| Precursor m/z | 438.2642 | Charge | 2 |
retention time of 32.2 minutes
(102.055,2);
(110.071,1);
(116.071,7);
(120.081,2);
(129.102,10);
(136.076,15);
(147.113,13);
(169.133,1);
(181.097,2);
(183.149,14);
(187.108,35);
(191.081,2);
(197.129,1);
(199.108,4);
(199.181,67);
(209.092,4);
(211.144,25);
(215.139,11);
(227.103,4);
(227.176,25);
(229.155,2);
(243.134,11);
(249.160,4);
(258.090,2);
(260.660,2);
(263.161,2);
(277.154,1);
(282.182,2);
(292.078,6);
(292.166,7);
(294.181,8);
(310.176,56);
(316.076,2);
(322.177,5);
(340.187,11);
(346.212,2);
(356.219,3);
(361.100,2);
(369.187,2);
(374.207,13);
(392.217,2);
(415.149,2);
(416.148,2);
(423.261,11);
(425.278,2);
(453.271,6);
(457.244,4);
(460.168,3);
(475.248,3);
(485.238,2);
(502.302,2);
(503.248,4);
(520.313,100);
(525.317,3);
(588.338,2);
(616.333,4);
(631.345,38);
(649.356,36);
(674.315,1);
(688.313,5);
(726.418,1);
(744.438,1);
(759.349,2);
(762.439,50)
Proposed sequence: ILEPLYK
Probability correct: 99%
Share of listed intensity explained: 82%
Cleavages seen: 6 of 6
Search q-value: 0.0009
From protein: 116 kDa U5 small nuclear ribonucleoprotein component (EFTUD2, Q15029)
Observed mass: 874.514 Da
Termini: one end was not made by the enzyme
Ion assignments:
mz,ion
102.055,E immonium
129.102,y1-H2O
136.076,Y immonium
147.113,y1
183.149,internal PL-CO
199.108,internal EP-CO
199.181,a2
209.092,internal EP-H2O
211.144,internal PL
215.139,internal LE-CO
227.103,internal EP
227.176,b2
243.134,internal LE
249.160,internal LY-CO
260.660,y4++
277.154,internal LY
292.166,y2-H2O
310.176,y2
322.177,internal LEP-H2O
340.187,internal LEP
356.219,b3
374.207,internal PLY
423.261,y3
425.278,a4
453.271,b4
502.302,y4-H2O
503.248,internal EPLY
520.313,y4
631.345,y5-H2O
649.356,y5
762.439,y6

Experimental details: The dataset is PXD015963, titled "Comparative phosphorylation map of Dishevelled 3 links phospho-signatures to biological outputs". The material is from Homo sapiens. Digestion enzyme: trypsin. Which instrument and fragmentation? LTQ Orbitrap Elite and HCD.